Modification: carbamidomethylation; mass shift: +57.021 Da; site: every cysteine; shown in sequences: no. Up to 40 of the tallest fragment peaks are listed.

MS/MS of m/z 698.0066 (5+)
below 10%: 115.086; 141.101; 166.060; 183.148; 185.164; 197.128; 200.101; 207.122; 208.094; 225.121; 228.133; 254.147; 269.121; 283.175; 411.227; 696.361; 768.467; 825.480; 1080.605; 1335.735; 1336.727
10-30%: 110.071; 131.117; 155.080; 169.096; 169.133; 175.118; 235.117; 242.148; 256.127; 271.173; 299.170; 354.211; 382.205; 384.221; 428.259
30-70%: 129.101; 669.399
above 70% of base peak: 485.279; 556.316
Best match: IQGTIPHPIQGEKAAGVVLLKPASPGTGVIAGGPVR - 90%
Molecular formula: C157H265N45O44 | Calculated mass: 3484.9882 Da | Precursor mass error: +2.4 ppm | Matched intensity: 81% | Bonds covered: 11 of 35 | Observed mass: 3484.997 Da | Order not shown by the fragments: I1-Q2, T4-K21, P22-S24, P25-T27, G33-V35
Assignments: [(175.118, "y(1)"), (428.259, "y(4)"), (485.279, "y(5)"), (556.316, "y(6)"), (669.399, "y(7)"), (768.467, "y(8)"), (825.480, "y(9)"), (1080.605, "y(12)"), (1335.735, "y(15)"), (242.148, "b(2)"), (299.170, "b(3)"), (354.211, "y(3)-NH3"), (411.227, "y(4)-NH3"), (225.121, "b(2)-NH3"), (382.205, "b(4)-H2O"), (271.173, "a(3)"), (141.101, "internal PA-CO"), (155.080, "internal PG"), (169.096, "internal PA"), (169.133, "internal PV-CO"), (197.128, "internal PV"), (200.101, "internal AAG"), (207.122, "internal PH-CO"), (228.133, "internal AGV"), (235.117, "internal PH"), (254.147, "internal GPV"), (256.127, "internal PAS"), (384.221, "internal KPAS"), (110.071, "imm H"), (1336.727, "y(15) isotope")]

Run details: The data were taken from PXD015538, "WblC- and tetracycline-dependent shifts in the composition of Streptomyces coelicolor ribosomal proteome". Sample species: Streptomyces coelicolor A3(2). The sample: strain: A3(2); material: 70S ribosome fraction; genotype: wblC deletion mutant; treatment: tetracycline; dose: 0.25 µg/ml; time: 2 h. Proteolysis was carried out with trypsin. Run on Q Exactive, fragmented with HCD.